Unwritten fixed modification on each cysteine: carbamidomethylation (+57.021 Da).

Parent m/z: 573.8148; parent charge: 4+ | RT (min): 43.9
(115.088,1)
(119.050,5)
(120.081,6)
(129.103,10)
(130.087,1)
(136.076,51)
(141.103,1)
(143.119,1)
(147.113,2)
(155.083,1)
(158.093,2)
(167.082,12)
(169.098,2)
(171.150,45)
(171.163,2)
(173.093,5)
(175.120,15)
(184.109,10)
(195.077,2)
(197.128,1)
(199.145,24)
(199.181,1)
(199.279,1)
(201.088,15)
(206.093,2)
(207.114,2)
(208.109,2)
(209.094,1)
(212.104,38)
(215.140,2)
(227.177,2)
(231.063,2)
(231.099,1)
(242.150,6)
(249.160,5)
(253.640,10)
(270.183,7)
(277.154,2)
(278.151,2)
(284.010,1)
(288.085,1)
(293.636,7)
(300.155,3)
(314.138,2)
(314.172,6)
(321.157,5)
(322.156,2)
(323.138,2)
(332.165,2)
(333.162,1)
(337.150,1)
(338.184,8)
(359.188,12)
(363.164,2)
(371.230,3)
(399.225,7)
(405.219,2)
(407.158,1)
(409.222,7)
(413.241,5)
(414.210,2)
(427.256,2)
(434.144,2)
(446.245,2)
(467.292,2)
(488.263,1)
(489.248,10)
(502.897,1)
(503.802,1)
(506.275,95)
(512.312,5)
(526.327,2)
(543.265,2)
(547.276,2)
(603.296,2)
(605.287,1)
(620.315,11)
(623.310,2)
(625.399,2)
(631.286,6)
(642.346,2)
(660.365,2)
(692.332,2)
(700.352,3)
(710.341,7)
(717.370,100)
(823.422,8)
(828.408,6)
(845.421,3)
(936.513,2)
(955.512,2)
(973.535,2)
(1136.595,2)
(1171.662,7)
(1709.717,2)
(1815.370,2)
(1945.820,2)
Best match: VVAEILSKTTEYLQPNPAYR
ID confidence: 0.99
Theoretical neutral mass: 2291.2161 Da; Intensity explained: 79%; Cleavages seen: 13 of 19; Organism: Homo sapiens; Precursor neutral mass: 2291.230 Da; Order not fixed by the main ion series: S7-E11, Y12-L13
Interpreted peaks: 136.076 [imm. Y], 141.103 [int PA-28], 158.093 [y(1)-17], 169.098 [int PA], 171.150 [a(2)], 173.093 [int AE-28], 175.120 [y(1)], 184.109 [int PN-28], 199.145 [b(2)], 199.181 [int IL-28], 201.088 [int AE], 212.104 [int PN], 227.177 [int IL], 231.099 [int TE], 242.150 [int LQ], 249.160 [int YL-28], 253.640 [y(4)^2], 270.183 [b(3)], 277.154 [int YL], 300.155 [int VAE], 314.172 [int AEI], 321.157 [y(2)-17], 338.184 [y(2)], 359.188 [y(6)^2], 371.230 [a(4)], 399.225 [b(4)], 409.222 [y(3)], 413.241 [int VAEI], 427.256 [int AEIL], 488.263 [y(4)-18], 489.248 [y(4)-17], 506.275 [y(4)], 512.312 [b(5)], 603.296 [y(5)-17], 620.315 [y(5)], 625.399 [b(6)], 700.352 [y(6)-17], 717.370 [y(6)], 828.408 [y(7)-17], 845.421 [y(7)], 1171.662 [b(11)]

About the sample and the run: The sample was taken from Homo sapiens. The protein sample was treated with trypsin for digestion. The data were collected using HCD fragmentation.